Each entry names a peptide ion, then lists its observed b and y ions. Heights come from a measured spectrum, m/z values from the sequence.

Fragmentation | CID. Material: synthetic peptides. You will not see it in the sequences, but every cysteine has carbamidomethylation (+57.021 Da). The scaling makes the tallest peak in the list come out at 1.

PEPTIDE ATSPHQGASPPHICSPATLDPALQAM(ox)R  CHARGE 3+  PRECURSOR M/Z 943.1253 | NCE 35
322.15 0.01 (y2)
340.16 0.01 (b7^2)
353.19 0.01 (y6^2)
357.18 0.01 (b4)
393.19 0.02 (y3)
401.72 0.01 (y7^2)
419.20 0.01 (b9^2)
459.23 0.01 (y8^2)
467.72 0.01 (b10^2)
494.24 0.05 (b5)
516.25 0.01 (b11^2)
521.25 0.03 (y4)
566.29 0.01 (y10^2)
584.78 0.11 (b12^2)
601.81 0.01 (y11^2)
622.29 0.10 (b6)
634.33 0.02 (y5)
641.32 0.14 (b13^2)
650.34 0.07 (y12^2)
679.32 0.03 (b7)
693.86 0.02 (y13^2)
705.37 0.02 (y6)
721.34 0.15 (b14^2)
750.35 0.12 (b8)
764.85 0.27 (b15^2)
802.42 0.95 (y7)
813.38 0.04 (b16^2)
830.41 0.04 (y15^2)
837.38 0.24 (b9)
848.90 0.15 (b17^2)
898.94 0.04 (y16^2)
899.42 0.13 (b18^2)
917.45 0.28 (y8)
934.44 0.04 (b10)
947.47 0.05 (y17^2)
955.96 0.06 (b19^2)
996.00 0.51 (y18^2)
1013.48 1.00 (b20^2)
1030.54 0.11 (y9)
1031.49 0.04 (b11)
1039.51 0.17 (y19^2)
1062.00 0.01 (b21^2)
1075.03 0.04 (y20^2)
1097.52 0.02 (b22^2)
1103.54 0.40 (y21^2)
1131.58 0.11 (y10)
1154.06 0.07 (b23^2)
1167.57 0.07 (y22^2)
1168.55 0.10 (b12)
1202.62 0.07 (y11)
1218.09 0.03 (b24^2)
1236.10 0.10 (y23^2)
1253.61 0.03 (b25^2)
1281.63 0.05 (b13)
1284.63 0.04 (y24^2)
1299.67 0.32 (y12)
1327.13 0.03 (b26^2)
1386.70 0.12 (y13)
1441.66 0.02 (b14)
1528.70 0.04 (b15)
1546.74 0.14 (y14)
1625.75 0.01 (b16)
1659.82 0.05 (y15)
1696.79 0.01 (b17)
1796.88 0.01 (y16)
1797.83 0.01 (b18)

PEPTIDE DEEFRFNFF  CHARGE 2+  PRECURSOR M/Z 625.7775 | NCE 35
245.08 0.09 (b2)
313.15 0.18 (y2)
339.15 0.01 (b5^2)
374.12 0.08 (b3)
412.68 0.01 (b6^2)
427.20 0.03 (y3)
439.22 0.01 (y6^2)
469.70 0.05 (b7^2)
503.74 0.05 (y7^2)
521.19 0.08 (b4)
543.24 1.00 (b8^2)
568.26 0.01 (y8^2)
574.27 0.11 (y4)
677.29 0.21 (b5)
730.37 0.10 (y5)
824.36 0.11 (b6)
877.44 0.13 (y6)
938.40 0.32 (b7)
1006.48 0.13 (y7)
1085.47 0.35 (b8)
1135.52 0.01 (y8)

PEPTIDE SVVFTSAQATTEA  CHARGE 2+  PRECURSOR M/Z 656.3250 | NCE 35
187.11 0.01 (b2)
219.10 0.01 (y2)
286.18 0.16 (b3)
320.15 0.03 (y3)
421.19 0.03 (y4)
433.24 0.21 (b4)
492.23 0.08 (y5)
534.29 0.24 (b5)
620.29 1.00 (y6)
621.32 0.42 (b6)
691.33 0.05 (y7)
692.36 0.08 (b7)
778.36 0.11 (y8)
820.42 0.08 (b8)
879.41 0.08 (y9)
891.46 0.26 (b9)
992.50 0.06 (b10)
1026.47 0.07 (y10)
1093.55 0.03 (b11)
1125.54 0.06 (y11)
1222.59 0.01 (b12)
1224.61 0.01 (y12)

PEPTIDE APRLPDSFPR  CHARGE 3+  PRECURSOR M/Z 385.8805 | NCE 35
136.59 0.02 (y2^2)
163.10 0.01 (b3^2)
169.10 0.03 (b2)
175.12 0.04 (y1)
210.12 0.04 (y3^2)
219.64 0.02 (b4^2)
253.64 0.14 (y4^2)
268.17 0.13 (b5^2)
272.17 1.00 (y2)
325.20 0.04 (b3)
325.68 0.75 (b6^2)
359.68 0.25 (y6^2)
369.20 0.24 (b7^2)
416.22 0.01 (y7^2)
419.24 0.61 (y3)
438.28 0.25 (b4)
442.73 0.16 (b8^2)
491.26 0.01 (b9^2)
494.27 0.24 (y8^2)
506.27 0.49 (y4)
535.34 0.02 (b5)
542.80 0.44 (y9^2)
621.30 0.11 (y5)
650.36 0.10 (b6)
718.35 0.01 (y6)
737.39 0.06 (b7)
831.44 0.01 (y7)
884.46 0.01 (b8)

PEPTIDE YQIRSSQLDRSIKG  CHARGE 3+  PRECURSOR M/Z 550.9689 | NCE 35
159.11 0.03 (y3^2)
204.13 0.04 (y2)
280.68 0.09 (y5^2)
292.13 0.11 (b2)
317.22 0.01 (y3)
338.19 0.01 (y6^2)
368.19 0.01 (b6^2)
394.73 0.01 (y7^2)
404.25 0.02 (y4)
405.21 0.02 (b3)
432.22 0.03 (b7^2)
488.76 0.03 (b8^2)
502.28 0.03 (y9^2)
546.28 0.01 (b9^2)
560.35 0.03 (y5)
561.31 0.01 (b4)
623.85 0.07 (y11^2)
624.33 0.07 (b10^2)
648.35 0.01 (b5)
667.84 0.18 (b11^2)
675.38 0.08 (y6)
680.39 0.26 (y12^2)
724.39 1.00 (b12^2)
735.38 0.07 (b6)
744.42 0.12 (y13^2)
788.43 0.09 (b13^2)
788.46 0.09 (y7)
863.44 0.06 (b7)
916.52 0.04 (y8)
976.52 0.01 (b8)
1003.55 0.01 (y9)
1090.59 0.01 (y10)
1091.55 0.05 (b9)
1246.69 0.01 (y11)
1359.77 0.01 (y12)

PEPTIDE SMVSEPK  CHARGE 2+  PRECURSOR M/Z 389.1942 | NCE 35
147.11 0.01 (y1)
219.08 0.35 (b2)
244.17 0.05 (y2)
280.16 0.01 (y5^2)
318.15 0.11 (b3)
345.68 0.03 (y6^2)
373.21 0.02 (y3)
405.18 0.01 (b4)
460.24 0.27 (y4)
534.22 0.02 (b5)
559.31 1.00 (y5)
631.28 0.01 (b6)
690.35 0.01 (y6)